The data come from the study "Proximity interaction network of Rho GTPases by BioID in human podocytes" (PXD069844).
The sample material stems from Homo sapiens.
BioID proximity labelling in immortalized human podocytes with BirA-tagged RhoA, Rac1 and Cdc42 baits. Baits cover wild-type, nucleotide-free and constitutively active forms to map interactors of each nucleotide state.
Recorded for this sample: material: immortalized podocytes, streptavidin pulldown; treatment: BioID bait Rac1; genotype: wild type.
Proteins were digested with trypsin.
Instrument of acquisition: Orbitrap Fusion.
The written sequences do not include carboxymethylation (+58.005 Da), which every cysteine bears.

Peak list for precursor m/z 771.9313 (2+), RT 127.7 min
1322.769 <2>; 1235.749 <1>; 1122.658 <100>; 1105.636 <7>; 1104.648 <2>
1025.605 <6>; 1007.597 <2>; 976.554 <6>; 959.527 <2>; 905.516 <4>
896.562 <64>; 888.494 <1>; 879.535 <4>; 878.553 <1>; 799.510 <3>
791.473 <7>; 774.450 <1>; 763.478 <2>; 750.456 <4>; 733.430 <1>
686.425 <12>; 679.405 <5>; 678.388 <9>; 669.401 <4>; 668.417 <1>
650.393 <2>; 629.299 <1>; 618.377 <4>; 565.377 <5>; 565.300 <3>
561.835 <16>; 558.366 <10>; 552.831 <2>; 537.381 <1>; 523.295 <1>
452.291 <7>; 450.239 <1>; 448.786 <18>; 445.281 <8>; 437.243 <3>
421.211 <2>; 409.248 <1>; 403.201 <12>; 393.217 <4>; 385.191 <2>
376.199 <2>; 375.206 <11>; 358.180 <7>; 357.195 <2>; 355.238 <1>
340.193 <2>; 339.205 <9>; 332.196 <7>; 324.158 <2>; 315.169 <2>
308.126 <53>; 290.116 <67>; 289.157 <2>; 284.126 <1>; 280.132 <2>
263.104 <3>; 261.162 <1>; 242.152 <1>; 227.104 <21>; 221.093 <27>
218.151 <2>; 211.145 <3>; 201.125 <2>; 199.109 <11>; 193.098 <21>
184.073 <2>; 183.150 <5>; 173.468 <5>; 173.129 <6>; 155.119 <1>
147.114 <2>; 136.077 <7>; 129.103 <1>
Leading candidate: GYSLPEPIQLLNAK - 0.99
Mods: none
Calculated monoisotopic mass: 1541.8453 Da
Error: +1.8 ppm
Intensity explained: 86%
Neutral mass: 1541.848 Da
Order not fixed by the main ion series: G1-Y2
Annotated peaks:
| m/z | ion |
|---|---|
| 129.103 | y1-18 |
| 136.077 | immonium Y |
| 147.114 | y1 |
| 183.150 | internal LP-28 |
| 193.098 | a2 |
| 199.109 | internal PE-28 |
| 201.125 | y2-17 |
| 211.145 | internal LP |
| 218.151 | y2 |
| 221.093 | b2 |
| 227.104 | internal PE |
| 242.152 | internal IQ |
| 280.132 | a3 |
| 290.116 | b3-18 |
| 308.126 | b3 |
| 315.169 | y3-17 |
| 324.158 | internal PEP |
| 332.196 | y3 |
| 339.205 | internal PIQ |
| 355.238 | internal IQL |
| 393.217 | a4 |
| 403.201 | b4-18 |
| 421.211 | b4 |
| 437.243 | internal LPEP |
| 445.281 | y4 |
| 448.786 | y8^2 |
| 452.291 | internal PIQL |
| 552.831 | y10-18^2 |
| 558.366 | y5 |
| 561.835 | y10^2 |
| 565.300 | internal PEPIQ |
| 565.377 | internal PIQLL |
| 618.377 | y11^2 |
| 629.299 | b6-18 |
| 669.401 | y6-17 |
| 678.388 | internal PEPIQL |
| 686.425 | y6 |
| 799.510 | y7 |
| 879.535 | y8-17 |
| 896.562 | y8 |
| 1007.597 | y9-18 |
| 1025.605 | y9 |
| 1104.648 | y10-18 |
| 1105.636 | y10-17 |
| 1122.658 | y10 |
| 1235.749 | y11 |
| 1322.769 | y12 |